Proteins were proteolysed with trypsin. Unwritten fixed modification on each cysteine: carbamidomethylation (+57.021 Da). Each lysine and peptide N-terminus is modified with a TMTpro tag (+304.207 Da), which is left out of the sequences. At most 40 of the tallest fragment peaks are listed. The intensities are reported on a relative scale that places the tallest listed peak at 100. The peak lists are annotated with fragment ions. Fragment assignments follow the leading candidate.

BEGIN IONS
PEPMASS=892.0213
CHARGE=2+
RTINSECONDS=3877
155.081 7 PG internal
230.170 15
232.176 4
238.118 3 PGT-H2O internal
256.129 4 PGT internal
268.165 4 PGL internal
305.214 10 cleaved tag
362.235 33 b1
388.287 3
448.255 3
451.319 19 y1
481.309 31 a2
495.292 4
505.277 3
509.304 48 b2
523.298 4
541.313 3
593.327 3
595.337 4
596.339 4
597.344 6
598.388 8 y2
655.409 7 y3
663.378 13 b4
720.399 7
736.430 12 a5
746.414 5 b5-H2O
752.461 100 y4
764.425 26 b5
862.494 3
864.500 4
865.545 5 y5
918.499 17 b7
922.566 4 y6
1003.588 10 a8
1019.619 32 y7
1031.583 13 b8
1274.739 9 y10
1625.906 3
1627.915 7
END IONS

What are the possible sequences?
GFPGTPGLPGFK - 99%

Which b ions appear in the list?
b1, b2, b4, b5, b7 and b8.